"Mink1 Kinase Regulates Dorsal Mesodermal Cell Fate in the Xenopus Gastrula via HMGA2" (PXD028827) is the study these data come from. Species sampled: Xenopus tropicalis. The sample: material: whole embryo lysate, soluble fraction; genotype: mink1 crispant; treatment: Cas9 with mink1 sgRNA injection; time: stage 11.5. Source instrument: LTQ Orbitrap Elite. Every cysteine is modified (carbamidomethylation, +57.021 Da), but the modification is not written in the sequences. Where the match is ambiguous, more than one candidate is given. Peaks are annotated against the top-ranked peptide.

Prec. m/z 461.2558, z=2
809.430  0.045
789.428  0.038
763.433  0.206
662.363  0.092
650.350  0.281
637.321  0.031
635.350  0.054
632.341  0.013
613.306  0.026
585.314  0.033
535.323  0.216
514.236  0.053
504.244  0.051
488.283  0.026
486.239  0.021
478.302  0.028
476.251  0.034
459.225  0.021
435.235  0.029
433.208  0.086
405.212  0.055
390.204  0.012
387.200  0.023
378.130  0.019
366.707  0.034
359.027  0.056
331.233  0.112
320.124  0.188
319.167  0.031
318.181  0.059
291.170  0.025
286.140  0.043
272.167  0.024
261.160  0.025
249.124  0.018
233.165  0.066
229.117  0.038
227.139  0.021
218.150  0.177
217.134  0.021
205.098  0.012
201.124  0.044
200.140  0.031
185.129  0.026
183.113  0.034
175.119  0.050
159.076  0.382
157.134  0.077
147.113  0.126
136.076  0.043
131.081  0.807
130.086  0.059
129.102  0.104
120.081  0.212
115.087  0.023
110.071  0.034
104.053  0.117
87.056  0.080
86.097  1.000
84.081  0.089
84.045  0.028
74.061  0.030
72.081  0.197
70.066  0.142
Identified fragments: 84.081 imm K-NH3, 86.097 imm L/I, 120.081 imm F, 129.102 y1-H2O, 130.086 y1-NH3, 131.081 a2, 147.113 y1, 157.134 int. AL-CO, 159.076 b2, 185.129 int. AL, 200.140 y2-H2O, 201.124 y2-NH3, 205.098 int. GF, 218.150 y2, 229.117 int. LN[+0.9840], 233.165 int. FL-CO, 261.160 int. FL, 286.140 int. LN[+0.9840]G, 318.181 int. GFL, 320.124 int. N[+0.9840]GF, 331.233 y3, 433.208 int. LN[+0.9840]GF, 478.302 y4, 535.323 y5, 650.350 y6, 763.433 y7
Rank 1: SALN[+0.9840]GFLAK, 99%
PTMs: deamidation on N4
Chemical formula: C42H68N10O13
Monoisotopic mass: 920.4967 Da
Mass error: +0.3 ppm
Matched intensity: 73%
Observed mass: 920.497 Da